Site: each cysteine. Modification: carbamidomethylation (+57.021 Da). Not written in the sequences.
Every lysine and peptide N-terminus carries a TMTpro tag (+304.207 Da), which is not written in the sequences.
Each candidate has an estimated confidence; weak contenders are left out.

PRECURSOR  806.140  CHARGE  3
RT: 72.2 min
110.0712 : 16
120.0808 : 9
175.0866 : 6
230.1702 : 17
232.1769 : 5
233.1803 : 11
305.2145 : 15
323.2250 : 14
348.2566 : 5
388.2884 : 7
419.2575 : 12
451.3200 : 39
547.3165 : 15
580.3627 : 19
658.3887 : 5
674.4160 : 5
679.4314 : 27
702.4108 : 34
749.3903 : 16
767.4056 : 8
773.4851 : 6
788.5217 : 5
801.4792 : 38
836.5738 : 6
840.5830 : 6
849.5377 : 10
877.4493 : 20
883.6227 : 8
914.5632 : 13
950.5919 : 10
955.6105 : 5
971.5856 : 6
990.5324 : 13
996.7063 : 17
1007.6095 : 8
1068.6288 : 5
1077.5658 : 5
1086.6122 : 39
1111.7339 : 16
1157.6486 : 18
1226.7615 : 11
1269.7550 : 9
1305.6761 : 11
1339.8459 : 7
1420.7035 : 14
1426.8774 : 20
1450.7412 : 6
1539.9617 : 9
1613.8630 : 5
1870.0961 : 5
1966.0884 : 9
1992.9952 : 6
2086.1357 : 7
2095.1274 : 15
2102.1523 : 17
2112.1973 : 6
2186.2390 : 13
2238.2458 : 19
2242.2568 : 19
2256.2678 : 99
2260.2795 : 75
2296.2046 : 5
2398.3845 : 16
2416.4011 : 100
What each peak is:
mz,ion
305.21,cleaved tag
419.26,b1
451.32,y1
547.32,b2
749.39,b3
877.45,b4
883.62,y2
990.53,b5
996.71,y3
1077.57,b6
1111.73,y4
1226.76,y5
1305.68,b8
1339.85,y6
1420.70,b9
1426.88,y7
1539.96,y8
1870.10,y10
1966.09,b11
2416.40,prec
Leading candidate: NQW(ox)QLSLDDLKK [0.90]
Modified residues: oxidation on W3; Theoretical neutral mass: 2415.3943 Da; Intensity explained: 35%; Backbone bonds with an ion: 11 of 11; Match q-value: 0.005; From protein: 2',3'-cyclic-nucleotide 3'-phosphodiesterase (Cnp, P13233); Protein positions: 164-175; Taxon: Rattus norvegicus; Observed mass: 2415.398 Da; Residues whose order the peaks leave open: none

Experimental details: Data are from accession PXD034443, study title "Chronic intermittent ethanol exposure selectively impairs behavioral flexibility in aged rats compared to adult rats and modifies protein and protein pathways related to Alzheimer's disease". Taxonomy: Rattus norvegicus. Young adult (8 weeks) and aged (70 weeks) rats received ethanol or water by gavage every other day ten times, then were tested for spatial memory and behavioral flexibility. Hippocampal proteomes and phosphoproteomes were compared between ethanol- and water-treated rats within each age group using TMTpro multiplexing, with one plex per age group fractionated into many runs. Experimental condition: material: hippocampus; time: aged (70 weeks old at start); tmt mix: ethanol gavage and water gavage rats; fraction: 10. Proteins were proteolysed with trypsin. Spectra were acquired on Q Exactive HF.